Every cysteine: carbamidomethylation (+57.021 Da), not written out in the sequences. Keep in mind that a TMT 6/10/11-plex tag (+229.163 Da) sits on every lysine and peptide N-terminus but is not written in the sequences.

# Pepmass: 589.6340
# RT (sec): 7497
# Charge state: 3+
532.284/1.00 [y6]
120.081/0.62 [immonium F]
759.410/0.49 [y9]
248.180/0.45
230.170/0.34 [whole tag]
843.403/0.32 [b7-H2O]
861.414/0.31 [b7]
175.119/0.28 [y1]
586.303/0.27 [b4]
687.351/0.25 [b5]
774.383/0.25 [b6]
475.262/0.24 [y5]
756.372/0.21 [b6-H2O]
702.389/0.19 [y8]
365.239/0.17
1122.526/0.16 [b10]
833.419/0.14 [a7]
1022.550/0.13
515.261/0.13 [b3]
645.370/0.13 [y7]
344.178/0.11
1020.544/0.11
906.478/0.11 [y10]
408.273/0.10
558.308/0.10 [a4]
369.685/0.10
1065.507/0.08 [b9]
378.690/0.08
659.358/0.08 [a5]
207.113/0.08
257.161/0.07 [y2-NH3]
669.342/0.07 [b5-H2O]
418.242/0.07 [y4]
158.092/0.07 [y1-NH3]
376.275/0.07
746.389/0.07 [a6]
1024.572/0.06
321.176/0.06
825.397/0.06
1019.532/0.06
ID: Q(-17.03)SSATSSFGGLGGGSVR (70%)
Observed mass: 1765.880 Da

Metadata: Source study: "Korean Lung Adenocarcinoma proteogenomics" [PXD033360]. The sample analysed here came from Homo sapiens. Recorded for this sample: material: lung tissue; clinical group: never-smoker lung adenocarcinoma without EGFR or ALK alteration; extract: tryptic peptides, high-pH reversed-phase fraction, global proteome; fraction: 22. Protease used: trypsin. Tandem mass spectra were obtained on Q Exactive by means of HCD fragmentation.